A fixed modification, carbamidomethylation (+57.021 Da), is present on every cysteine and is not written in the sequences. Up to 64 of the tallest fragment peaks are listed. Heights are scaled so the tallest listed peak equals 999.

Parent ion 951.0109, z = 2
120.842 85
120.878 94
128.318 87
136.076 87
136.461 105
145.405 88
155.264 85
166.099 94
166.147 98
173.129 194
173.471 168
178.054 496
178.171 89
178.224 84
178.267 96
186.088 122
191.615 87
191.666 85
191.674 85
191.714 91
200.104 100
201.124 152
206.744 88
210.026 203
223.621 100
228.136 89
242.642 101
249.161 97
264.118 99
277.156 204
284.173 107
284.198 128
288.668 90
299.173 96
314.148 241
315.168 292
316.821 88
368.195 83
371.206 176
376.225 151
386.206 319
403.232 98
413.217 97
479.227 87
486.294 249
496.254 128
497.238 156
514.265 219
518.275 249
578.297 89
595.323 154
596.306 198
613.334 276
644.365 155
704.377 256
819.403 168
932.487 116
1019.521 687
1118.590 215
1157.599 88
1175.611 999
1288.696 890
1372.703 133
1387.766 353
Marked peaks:
y2 +HK 284.173
y3 +S 371.206
y4 +F 518.275
y6 +SV 704.377
y7 +D 819.403
y8 +I 932.487
y9 +S 1019.521
y10 +V 1118.590
y11 +G 1175.611
y12 +L 1288.696
y13 +V 1387.766
b2 +SL 201.124
b3 +N 315.168
b4 +A 386.206
b5 +Q 514.265
b6 +V 613.334
y11-18 1157.599
b4-18 368.195
b5-18 496.254
b5-17 497.238
b6-18 595.323
b6-17 596.306
a2 173.129
int. NA 186.088
int. AQ 200.104
int. LN 228.136
int. LNA 299.173
int. NAQ 314.148
int. NAQV 413.217
Peptide call: SLNAQVLGVSIDSVFSHK
Reliability: 99%
Precursor error: +1.0 ppm | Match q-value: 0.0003 | From protein: Alkyl hydroperoxide reductase C (KsCSTR_48660, A0A6G7GY51) | Residues: 64-81 | Neutral mass: 1900.007 Da | Stretches of unproven order: S1-L2, S13-V14, H17-K18

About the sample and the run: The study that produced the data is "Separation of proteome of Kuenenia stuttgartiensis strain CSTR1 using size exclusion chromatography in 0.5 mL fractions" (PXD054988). This one is from Candidatus Kuenenia stuttgartensis. Recorded for this sample: run type: fraction series; strain: CSTR1; material: cell extract; extract: size exclusion fraction F3 (0.5 mL); fraction: F3. Proteins were digested with trypsin. Precursors were fragmented using HCD; instrument: Orbitrap Fusion.